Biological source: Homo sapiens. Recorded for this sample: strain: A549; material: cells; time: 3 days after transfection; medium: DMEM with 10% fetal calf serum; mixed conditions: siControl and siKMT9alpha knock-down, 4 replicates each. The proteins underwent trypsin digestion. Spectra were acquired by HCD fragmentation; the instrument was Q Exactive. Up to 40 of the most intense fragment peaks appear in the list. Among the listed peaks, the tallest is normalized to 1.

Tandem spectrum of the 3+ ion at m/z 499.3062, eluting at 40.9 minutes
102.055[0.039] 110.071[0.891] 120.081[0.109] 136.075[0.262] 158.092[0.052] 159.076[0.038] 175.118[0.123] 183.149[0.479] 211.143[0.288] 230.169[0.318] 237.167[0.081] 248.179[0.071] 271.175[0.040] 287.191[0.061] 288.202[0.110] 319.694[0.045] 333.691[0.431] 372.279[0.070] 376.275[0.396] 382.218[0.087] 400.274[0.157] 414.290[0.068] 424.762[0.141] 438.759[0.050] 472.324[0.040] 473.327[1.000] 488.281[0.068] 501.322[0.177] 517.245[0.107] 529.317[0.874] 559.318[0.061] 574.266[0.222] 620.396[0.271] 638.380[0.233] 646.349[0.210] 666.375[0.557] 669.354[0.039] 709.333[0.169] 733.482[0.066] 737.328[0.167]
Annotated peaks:
imm E: 102.06
imm H: 110.07
imm F: 120.08
internal PL-CO: 183.15
internal PL: 211.14
whole tag: 230.17
y2^2: 237.17
b1: 287.19
b4^2: 333.69
a2: 372.28
y1: 376.28
b5^2: 382.22
b2: 400.27
b6^2: 438.76
y2: 473.33
a3: 501.32
b3: 529.32
y3: 620.40
a4: 638.38
b4: 666.38
y4: 733.48
What it could be:
1. (+229.16)-GLEHPLFPK(+229.16) [0.99]
Modifications: a TMT 6/10/11-plex tag on the N-terminus and a TMT 6/10/11-plex tag on K9
Molecular formula: C66[13C]8H116N14[15N]2O16
Intensity explained: 77%
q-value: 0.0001
From protein: SLIT-ROBO Rho GTPase-activating protein 2 (SRGAP2, O75044)
Neutral mass: 1494.897 Da
Residues whose order the peaks leave open: none